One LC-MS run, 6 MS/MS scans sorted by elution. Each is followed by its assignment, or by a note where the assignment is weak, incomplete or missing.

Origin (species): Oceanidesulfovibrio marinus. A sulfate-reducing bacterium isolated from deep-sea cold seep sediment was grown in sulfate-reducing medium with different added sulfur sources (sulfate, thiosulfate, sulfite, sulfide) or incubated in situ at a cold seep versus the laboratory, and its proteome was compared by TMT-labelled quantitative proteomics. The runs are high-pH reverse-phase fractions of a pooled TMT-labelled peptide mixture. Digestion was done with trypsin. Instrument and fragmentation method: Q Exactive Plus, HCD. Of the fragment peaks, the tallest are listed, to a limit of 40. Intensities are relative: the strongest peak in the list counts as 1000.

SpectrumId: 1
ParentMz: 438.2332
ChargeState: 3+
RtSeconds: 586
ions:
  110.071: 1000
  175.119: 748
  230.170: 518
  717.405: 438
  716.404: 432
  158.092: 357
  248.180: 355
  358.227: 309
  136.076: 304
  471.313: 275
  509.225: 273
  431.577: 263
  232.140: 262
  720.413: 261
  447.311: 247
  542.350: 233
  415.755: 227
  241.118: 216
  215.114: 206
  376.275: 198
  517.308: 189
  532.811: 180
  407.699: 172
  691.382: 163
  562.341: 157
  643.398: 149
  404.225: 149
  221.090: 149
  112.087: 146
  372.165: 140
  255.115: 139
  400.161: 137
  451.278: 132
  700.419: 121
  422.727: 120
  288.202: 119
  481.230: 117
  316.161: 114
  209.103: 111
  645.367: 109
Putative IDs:
* HAYHIEDAK(tmt): 99%
Labelled peaks:
ion	m/z
imm(H)	110.071
imm(Y)	136.076
b2	209.103
whole tag	230.170
b4++	255.115
b3	372.165
y1	376.275
y2	447.311
a4	481.230
b4	509.225
y3	562.341
y4	691.382

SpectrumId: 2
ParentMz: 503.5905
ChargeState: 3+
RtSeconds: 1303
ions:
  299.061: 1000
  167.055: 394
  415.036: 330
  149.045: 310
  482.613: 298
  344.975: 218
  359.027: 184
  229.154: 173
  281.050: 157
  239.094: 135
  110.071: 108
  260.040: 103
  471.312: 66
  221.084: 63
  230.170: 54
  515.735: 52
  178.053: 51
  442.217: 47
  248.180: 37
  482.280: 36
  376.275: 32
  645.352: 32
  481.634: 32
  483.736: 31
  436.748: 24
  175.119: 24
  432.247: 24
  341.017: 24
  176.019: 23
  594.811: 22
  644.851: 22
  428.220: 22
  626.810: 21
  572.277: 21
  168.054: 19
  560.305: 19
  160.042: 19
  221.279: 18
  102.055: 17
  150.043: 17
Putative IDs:
* (tmt)-MAQEGHM(ox)LHPL: 75%
Labelled peaks:
ion	m/z
imm(E)	102.055
imm(H)	110.071
y2	229.154
whole tag	230.170
b2	432.247
b6++	442.217
b7++	515.735
b3	560.305
b8++	572.277

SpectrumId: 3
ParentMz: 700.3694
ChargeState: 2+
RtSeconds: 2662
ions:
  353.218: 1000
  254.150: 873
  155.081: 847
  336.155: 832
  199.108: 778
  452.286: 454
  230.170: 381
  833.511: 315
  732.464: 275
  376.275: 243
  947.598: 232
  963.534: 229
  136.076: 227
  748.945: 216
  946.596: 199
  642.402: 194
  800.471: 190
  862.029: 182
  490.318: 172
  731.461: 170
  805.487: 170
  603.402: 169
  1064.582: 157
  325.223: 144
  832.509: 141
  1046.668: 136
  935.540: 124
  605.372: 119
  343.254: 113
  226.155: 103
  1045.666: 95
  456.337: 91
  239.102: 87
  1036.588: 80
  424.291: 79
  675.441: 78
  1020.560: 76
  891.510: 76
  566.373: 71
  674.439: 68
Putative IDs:
* (tmt)-LLGETGYTPGY: 99%
Labelled peaks:
ion	m/z
imm(Y)	136.076
whole tag	230.170
y2	239.102
y3	336.155
b1	343.254
b2	456.337
b4	642.402
b6	800.471
a7	935.540
b7	963.534
a8	1036.588
b8	1064.582

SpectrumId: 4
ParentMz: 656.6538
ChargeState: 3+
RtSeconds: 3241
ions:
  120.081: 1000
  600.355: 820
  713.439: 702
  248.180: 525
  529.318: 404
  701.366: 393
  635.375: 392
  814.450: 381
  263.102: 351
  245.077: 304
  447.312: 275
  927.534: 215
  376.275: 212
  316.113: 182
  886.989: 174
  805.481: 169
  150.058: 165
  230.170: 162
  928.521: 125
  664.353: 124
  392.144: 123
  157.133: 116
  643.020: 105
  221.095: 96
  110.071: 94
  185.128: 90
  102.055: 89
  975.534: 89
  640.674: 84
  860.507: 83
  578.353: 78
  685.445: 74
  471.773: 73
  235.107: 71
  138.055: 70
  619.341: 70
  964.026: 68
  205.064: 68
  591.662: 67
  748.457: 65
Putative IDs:
* (tmt)-DDALGILIC(cam)GTGQGM(ox)AM: 80%
Labelled peaks:
ion	m/z
y1	150.058
y2	221.095
whole tag	230.170
b5	701.366
b6	814.450
b7	927.534

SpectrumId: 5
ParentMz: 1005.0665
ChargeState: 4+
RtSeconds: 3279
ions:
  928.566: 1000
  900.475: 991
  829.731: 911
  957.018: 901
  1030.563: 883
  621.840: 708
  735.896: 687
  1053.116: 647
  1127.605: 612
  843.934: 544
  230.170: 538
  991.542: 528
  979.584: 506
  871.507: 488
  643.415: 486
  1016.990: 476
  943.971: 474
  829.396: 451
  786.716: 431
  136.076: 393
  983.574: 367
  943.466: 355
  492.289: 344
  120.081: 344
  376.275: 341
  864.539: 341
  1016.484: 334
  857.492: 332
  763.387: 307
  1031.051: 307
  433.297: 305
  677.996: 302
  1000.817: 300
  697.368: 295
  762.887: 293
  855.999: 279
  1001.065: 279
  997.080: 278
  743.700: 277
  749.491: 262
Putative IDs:
* (tmt)-EGK(tmt)PEAGDLDSELLFTETELVK(tmt)PAEVVGK(tmt): 90%
Labelled peaks:
ion	m/z
imm(F)	120.081
whole tag	230.170
y1	376.275
y2	433.297
b8++	621.840
y8++	643.415
b10++	735.896
y10++	749.491
b12++	843.934
y12++	864.539
b13++	900.475
y7	928.566
b14++	957.018
y14++	979.584
p-NH3++++	1000.817
p-NH3++++ isotope	1001.065
y15++	1053.116

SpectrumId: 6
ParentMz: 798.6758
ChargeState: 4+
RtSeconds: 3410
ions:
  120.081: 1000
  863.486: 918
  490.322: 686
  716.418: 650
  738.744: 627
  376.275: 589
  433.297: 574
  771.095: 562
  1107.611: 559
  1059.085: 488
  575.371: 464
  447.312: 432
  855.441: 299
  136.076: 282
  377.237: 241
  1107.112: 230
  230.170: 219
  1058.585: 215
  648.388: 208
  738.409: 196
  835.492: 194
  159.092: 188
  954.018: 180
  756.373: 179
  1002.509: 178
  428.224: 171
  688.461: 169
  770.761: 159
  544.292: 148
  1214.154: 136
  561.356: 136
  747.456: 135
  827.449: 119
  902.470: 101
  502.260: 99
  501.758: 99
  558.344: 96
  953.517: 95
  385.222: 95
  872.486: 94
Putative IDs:
* (tmt)-EANPDVFYMSLQNSSSGALM(ox)LIQAK(tmt) via the M+3 peak: 55%
* (tmt)-EANPDVFYM(ox)SLQNSSSGALMLIQAK(tmt) via the M+3 peak: 35%
The peaks do not settle the modification site.
Labelled peaks (top candidate):
ion	m/z
imm(F)	120.081
imm(Y)	136.076
whole tag	230.170
y1	376.275
y2	447.312
b3	544.292
y3-NH3	558.344
y3	575.371
y4	688.461
b5	756.373
a6	827.449
b6	855.441
b7	1002.509